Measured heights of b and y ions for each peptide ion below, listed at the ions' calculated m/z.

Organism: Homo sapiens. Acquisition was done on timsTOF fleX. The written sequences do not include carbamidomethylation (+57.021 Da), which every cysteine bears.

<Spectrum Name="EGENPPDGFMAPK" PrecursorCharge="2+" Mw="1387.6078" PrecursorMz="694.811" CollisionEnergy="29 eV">
<Mz>315.2027 430.1569 527.2096 650.3331 739.2893 765.3600 796.3108 862.4128 959.4655 1073.5084 1074.4197 1242.5095</Mz>
<intensity>89.36 100.00 56.54 52.44 38.53 40.99 60.64 15.58 67.24 68.02 40.99 44.26</intensity>
<ion>"y(3)" "b(4)" "b(5)" "y(6)" "b(7)" "y(7)" "b(8)" "y(8)" "y(9)" "y(10)" "b(10)" "b(12)"</ion>
</Spectrum>

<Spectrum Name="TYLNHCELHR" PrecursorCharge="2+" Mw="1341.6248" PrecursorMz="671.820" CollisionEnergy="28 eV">
<Mz>312.1779 554.3045 714.3351 918.3774 965.4370 1078.5211</Mz>
<intensity>97.12 94.29 77.15 100.00 65.72 27.15</intensity>
<ion>"y(2)" "y(4)" "y(5)" "b(7)" "y(7)" "y(8)"</ion>
</Spectrum>

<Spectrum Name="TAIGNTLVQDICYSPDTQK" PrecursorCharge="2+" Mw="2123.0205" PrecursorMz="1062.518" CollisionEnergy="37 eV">
<Mz>588.2988 671.3723 675.3308 770.4407 838.3941 898.4993 998.4247 1013.5262 1126.6102 1354.5944</Mz>
<intensity>72.07 100.00 60.45 51.17 72.07 56.98 55.81 46.51 10.47 12.79</intensity>
<ion>"y(5)" "b(7)" "y(6)" "b(8)" "y(7)" "b(9)" "y(8)" "b(10)" "b(11)" "y(11)"</ion>
</Spectrum>